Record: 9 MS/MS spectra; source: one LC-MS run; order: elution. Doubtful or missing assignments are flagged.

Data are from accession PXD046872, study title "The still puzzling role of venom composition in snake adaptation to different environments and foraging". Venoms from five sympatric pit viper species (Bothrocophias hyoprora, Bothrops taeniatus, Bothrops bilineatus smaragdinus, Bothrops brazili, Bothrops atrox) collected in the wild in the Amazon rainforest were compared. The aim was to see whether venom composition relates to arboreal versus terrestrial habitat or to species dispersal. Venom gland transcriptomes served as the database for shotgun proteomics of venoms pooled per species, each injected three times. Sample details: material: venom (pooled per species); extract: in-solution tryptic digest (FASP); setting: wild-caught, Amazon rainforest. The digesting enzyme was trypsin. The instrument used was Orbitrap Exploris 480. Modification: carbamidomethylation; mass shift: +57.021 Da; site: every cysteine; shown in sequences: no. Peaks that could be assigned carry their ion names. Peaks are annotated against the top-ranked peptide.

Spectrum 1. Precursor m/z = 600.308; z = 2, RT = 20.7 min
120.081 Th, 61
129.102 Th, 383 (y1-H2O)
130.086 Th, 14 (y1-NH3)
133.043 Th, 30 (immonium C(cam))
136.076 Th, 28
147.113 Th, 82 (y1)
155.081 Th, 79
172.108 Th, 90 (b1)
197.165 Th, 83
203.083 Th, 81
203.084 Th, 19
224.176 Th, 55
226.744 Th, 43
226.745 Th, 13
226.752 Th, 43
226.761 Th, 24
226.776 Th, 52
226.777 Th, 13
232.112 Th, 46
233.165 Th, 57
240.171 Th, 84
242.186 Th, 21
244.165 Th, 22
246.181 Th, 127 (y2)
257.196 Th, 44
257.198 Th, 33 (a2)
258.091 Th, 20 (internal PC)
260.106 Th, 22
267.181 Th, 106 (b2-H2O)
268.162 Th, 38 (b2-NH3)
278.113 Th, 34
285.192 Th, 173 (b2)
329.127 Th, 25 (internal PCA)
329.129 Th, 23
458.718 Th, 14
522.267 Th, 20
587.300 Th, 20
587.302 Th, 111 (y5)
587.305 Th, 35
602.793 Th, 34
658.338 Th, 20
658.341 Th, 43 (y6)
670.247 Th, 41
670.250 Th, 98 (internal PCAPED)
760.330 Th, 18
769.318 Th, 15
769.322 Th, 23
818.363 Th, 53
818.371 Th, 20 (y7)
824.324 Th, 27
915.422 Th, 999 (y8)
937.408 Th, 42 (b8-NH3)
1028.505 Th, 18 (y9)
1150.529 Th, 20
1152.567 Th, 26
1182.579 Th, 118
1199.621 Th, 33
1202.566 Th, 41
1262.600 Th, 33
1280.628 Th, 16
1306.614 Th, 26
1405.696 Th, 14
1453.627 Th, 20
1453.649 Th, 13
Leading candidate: (+43.01)-KIPCAPEDVK
Chance of being right: 90%
Calculated monoisotopic mass: 1198.6016 Da
Share of listed intensity explained: 60%
Observed mass: 1198.601 Da

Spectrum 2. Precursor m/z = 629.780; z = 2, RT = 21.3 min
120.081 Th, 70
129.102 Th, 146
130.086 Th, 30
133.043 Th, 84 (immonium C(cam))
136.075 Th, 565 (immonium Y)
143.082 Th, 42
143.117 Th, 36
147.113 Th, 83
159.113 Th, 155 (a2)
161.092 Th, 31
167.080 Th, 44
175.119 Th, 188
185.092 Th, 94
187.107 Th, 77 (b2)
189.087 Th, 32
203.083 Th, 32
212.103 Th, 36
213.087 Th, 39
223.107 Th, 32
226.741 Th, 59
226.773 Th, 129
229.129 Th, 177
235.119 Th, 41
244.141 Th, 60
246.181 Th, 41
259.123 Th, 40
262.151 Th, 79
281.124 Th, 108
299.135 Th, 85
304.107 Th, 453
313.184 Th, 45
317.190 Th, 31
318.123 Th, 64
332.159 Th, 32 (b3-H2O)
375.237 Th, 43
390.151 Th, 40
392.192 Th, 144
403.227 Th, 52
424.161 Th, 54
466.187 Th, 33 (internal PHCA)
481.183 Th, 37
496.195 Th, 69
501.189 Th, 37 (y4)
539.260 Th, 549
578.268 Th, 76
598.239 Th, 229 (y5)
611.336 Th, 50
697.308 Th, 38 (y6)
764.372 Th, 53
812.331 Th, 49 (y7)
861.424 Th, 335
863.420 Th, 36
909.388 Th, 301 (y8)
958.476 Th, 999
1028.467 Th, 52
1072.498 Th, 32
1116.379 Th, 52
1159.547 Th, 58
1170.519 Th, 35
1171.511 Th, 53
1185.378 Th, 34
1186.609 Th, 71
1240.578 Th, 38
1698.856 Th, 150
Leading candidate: VSYPDVPHCAN
Chance of being right: 90%
Calculated monoisotopic mass: 1257.5448 Da
Share of listed intensity explained: 23%
Observed mass: 1257.545 Da

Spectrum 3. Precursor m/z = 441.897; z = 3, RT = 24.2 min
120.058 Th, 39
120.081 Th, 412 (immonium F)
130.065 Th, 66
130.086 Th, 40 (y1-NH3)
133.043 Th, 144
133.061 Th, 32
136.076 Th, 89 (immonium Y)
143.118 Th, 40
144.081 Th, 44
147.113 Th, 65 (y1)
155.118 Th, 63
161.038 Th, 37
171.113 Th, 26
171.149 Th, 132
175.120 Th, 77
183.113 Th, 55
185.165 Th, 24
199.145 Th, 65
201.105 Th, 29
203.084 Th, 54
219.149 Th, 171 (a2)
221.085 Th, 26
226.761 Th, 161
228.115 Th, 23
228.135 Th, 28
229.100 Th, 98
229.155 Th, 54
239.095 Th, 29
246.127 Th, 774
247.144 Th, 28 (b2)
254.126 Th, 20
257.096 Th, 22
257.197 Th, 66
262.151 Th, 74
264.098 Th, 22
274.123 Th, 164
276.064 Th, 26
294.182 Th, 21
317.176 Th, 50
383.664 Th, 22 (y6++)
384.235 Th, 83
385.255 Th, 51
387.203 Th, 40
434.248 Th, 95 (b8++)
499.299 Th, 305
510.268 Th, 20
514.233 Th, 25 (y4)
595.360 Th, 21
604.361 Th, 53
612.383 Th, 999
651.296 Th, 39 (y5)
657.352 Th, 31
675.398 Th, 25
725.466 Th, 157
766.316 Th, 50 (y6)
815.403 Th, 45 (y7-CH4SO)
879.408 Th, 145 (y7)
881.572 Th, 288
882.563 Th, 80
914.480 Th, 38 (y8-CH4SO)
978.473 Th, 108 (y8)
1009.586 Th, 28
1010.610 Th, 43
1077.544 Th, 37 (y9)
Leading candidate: FVVVLDHGM(+15.99)YK
Chance of being right: 95%
Calculated monoisotopic mass: 1322.6693 Da
Share of listed intensity explained: 23%
Observed mass: 1322.669 Da

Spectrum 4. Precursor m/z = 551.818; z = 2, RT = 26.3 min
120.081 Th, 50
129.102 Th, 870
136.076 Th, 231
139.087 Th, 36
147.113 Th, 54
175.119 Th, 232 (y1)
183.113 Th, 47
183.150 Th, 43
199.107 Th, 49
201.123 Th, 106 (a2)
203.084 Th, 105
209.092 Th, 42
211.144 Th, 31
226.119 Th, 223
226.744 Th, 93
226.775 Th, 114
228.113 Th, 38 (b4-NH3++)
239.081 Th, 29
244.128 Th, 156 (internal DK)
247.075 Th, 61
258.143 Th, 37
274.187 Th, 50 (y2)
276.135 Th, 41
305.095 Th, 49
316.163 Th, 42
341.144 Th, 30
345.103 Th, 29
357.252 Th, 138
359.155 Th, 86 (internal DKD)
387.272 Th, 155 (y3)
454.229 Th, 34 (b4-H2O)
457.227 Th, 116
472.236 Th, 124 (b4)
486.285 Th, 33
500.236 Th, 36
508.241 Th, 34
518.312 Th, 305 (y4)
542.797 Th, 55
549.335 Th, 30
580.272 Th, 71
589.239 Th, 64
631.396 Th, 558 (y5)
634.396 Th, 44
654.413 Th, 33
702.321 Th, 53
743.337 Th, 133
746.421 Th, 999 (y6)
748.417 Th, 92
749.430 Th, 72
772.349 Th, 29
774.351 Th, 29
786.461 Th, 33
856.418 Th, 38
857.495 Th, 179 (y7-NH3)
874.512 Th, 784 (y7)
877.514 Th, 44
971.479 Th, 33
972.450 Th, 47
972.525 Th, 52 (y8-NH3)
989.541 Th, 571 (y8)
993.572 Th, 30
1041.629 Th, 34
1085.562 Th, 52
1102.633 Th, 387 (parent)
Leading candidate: LDKDLMLVR
Chance of being right: 99%
Calculated monoisotopic mass: 1101.6216 Da
Share of listed intensity explained: 57%
Observed mass: 1101.621 Da

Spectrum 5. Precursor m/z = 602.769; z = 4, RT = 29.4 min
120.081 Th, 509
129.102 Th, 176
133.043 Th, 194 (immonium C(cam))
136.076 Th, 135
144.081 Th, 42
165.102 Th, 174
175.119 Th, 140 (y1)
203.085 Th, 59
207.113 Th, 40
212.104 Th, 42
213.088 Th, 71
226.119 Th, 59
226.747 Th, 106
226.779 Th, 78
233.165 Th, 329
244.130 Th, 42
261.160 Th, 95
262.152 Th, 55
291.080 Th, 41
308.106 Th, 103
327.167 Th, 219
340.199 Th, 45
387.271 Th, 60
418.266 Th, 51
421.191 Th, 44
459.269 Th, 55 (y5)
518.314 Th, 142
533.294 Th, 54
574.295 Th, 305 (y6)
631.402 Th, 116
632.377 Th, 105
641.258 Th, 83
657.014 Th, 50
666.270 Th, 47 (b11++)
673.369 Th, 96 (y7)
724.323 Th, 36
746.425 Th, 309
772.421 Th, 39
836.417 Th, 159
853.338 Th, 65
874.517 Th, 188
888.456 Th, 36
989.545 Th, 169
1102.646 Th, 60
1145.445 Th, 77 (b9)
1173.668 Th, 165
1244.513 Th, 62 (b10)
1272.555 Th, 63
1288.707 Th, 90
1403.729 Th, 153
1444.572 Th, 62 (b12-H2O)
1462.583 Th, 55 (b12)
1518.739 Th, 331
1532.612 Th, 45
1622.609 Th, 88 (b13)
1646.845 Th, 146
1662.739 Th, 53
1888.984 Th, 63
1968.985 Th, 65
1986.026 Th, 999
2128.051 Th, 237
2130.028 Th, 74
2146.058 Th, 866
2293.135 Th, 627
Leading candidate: HPDDNEWNHVSMCIVN(+0.98)GGGIR
Chance of being right: 60%
Could also be: another sequence or form (prob. 40%)
Observed mass: 2407.047 Da

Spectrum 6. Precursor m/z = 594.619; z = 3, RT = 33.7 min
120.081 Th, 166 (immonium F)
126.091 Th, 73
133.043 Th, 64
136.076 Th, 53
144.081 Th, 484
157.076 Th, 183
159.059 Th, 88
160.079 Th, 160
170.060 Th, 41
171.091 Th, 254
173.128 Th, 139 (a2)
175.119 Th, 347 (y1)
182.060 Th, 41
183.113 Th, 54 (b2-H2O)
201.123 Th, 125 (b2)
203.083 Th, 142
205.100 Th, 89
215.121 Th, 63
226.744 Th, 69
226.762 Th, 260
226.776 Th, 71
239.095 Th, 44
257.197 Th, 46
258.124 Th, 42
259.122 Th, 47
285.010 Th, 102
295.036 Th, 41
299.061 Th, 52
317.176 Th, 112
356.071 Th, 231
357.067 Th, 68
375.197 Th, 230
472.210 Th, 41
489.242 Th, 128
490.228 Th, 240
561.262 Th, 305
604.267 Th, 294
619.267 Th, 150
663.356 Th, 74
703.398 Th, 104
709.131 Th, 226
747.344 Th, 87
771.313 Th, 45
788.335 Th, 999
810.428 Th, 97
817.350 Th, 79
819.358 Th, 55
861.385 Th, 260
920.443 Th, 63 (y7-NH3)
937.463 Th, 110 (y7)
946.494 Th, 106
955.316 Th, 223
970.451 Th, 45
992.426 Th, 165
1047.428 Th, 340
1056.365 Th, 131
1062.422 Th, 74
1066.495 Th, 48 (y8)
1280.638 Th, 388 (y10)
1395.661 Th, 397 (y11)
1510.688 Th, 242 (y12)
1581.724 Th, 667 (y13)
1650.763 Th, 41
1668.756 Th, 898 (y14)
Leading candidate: LSADDTLESFGEWRR
Chance of being right: 99%
Calculated monoisotopic mass: 1780.8380 Da
Share of listed intensity explained: 33%
Observed mass: 1780.835 Da

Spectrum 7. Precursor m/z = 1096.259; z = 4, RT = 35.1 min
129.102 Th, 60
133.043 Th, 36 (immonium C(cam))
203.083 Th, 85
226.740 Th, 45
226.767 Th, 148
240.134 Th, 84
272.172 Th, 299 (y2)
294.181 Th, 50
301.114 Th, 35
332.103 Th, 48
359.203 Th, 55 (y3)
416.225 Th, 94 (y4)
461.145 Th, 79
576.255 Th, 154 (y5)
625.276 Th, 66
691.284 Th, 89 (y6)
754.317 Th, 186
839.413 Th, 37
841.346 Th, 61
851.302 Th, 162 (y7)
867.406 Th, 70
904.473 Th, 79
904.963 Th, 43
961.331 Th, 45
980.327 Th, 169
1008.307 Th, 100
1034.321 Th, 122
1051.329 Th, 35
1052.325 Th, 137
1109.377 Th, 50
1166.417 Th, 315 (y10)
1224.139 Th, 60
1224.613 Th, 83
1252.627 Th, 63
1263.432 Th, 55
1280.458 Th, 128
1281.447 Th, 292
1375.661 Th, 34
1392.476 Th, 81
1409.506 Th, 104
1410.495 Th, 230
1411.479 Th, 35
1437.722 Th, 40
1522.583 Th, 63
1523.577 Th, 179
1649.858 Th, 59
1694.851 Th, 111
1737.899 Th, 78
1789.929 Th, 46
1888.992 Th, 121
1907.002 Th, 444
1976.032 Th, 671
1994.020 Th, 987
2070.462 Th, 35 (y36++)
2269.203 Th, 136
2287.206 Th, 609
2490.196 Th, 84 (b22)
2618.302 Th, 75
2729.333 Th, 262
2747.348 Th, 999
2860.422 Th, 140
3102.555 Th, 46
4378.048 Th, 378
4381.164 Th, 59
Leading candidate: QNPQCILN(+0.98)EPLRTDIVSPPVCGNELLEKGEECDCGSPR
Chance of being right: 35%
Could also be: QNPQCILNEPLRTDIVSPPVCGN(+0.98)ELLEKGEECDCGSPR (prob. 20%); QN(+0.98)PQCILNEPLRTDIVSPPVCGNELLEKGEECDCGSPR (prob. 15%); Q(+0.98)NPQCILNEPLRTDIVSPPVCGNELLEKGEECDCGSPR (prob. 10%); another sequence or form (prob. 20%)
Observed mass: 4381.007 Da

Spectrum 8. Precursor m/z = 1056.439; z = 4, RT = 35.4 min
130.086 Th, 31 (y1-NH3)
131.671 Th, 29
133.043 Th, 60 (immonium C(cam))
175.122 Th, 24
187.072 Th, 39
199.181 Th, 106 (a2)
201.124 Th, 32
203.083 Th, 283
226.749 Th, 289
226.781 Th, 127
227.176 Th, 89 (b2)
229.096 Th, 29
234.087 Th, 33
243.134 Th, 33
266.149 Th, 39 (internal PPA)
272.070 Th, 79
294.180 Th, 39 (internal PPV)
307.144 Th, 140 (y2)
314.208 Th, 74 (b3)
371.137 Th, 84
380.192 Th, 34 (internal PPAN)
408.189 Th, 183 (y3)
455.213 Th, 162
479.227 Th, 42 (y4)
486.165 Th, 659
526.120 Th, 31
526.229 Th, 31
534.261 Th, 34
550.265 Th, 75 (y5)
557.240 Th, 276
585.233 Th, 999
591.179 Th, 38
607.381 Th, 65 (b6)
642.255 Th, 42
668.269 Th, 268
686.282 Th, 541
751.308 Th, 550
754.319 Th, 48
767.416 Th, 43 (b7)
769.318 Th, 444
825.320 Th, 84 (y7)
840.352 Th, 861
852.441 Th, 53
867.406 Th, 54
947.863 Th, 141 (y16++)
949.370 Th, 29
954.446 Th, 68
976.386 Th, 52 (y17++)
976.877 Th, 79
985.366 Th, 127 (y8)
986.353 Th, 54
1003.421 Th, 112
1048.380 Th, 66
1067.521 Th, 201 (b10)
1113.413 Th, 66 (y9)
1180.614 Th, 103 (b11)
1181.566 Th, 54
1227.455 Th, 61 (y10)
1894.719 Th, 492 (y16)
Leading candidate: IISPPVCGNELLEVGEECDCGPPANCQNQCCDAATCK
Chance of being right: 90%
Calculated monoisotopic mass: 4221.7298 Da
Share of listed intensity explained: 26%
Observed mass: 4221.727 Da

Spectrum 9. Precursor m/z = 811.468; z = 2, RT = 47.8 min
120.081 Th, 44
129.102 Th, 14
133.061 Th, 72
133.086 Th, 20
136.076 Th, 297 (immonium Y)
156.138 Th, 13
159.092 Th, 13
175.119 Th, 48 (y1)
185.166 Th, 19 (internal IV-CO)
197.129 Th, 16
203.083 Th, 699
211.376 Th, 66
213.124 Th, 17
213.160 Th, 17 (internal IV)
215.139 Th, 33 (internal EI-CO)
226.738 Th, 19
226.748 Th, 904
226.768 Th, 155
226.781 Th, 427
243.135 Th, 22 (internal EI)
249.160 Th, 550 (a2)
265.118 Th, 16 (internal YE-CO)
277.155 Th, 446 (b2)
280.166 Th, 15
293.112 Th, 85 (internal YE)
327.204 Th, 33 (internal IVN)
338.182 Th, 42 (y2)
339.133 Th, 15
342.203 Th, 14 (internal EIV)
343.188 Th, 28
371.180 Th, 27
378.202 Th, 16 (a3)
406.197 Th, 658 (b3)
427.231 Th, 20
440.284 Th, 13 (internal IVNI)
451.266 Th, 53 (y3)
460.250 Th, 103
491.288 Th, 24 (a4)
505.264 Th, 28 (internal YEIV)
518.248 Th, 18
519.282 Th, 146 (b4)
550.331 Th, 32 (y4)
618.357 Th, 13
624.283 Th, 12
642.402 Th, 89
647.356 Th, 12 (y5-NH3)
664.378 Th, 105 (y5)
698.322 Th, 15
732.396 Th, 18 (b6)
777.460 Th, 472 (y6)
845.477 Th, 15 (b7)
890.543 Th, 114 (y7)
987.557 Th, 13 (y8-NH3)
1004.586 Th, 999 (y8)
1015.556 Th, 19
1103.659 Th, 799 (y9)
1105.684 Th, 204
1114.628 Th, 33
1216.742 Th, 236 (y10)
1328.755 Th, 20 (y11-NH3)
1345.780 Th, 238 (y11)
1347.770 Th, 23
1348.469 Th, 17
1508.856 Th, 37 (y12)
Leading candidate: IYEIVNILNVIYR
Chance of being right: 75%
Could also be: another sequence or form (prob. 25%)
Observed mass: 1620.921 Da